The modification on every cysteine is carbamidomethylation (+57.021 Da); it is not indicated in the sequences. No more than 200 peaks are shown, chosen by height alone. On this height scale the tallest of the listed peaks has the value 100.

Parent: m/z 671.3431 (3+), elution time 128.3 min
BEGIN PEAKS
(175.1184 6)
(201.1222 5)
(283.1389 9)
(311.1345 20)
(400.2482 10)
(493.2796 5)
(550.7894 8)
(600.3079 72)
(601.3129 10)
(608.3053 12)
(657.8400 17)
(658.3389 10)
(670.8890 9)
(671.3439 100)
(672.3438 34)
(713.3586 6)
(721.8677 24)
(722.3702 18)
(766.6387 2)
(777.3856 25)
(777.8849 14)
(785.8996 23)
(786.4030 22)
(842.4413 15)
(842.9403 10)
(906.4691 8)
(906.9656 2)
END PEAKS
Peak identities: precursor 3+ = 671.3439 | y_15-NH3 2+ = 777.3856 | y_14 2+ = 721.8677 | y_15 2+ = 785.8996 | y_15 2+ isotope = 786.4030 | b_4-H2O = 311.1345 | y_14 2+ isotope = 722.3702 | y_13 2+ = 657.8400 | y_16 2+ = 842.4413 | y_15-NH3 2+ isotope = 777.8849 | y_12 2+ = 608.3053 | y_16 2+ isotope = 842.9403 | y_8 2+ = 400.2482 | y_13 2+ isotope = 658.3389 | y_11 2+ = 550.7894 | y_18 2+ = 906.4691 | y_14-NH3 2+ = 713.3586 | y_1 = 175.1184 | y_10 2+ = 493.2796 | y_18 2+ isotope = 906.9656
Candidate: EAGALQQVDDADGLAGAVRR
Certainty: 99%
Runners-up: nothing close
Monoisotopic mass: 2011.0083 Da; Precursor mass error: -0.4 ppm; Matched intensity: 72%; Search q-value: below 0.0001; Source protein: 3-deoxy-D-manno-octulosonic acid transferase (waaA, Q88D99); Species: Pseudomonas putida; Residues whose order the peaks leave open: E1-A2, G3-A4, A11-D12, G13-R19

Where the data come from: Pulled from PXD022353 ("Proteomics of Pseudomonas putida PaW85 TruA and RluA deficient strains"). Organism(s): Pseudomonas putida KT2440. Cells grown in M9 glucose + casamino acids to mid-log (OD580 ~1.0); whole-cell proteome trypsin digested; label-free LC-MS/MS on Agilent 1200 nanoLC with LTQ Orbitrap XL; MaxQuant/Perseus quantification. Experimental condition: strain: PaW85 (KT2440 isogenic); material: whole cells; genotype: wild type; medium: M9 glucose + casamino acids; time: mid-log phase. Peptides were generated by digestion with trypsin. MS instrument: LTQ Orbitrap XL.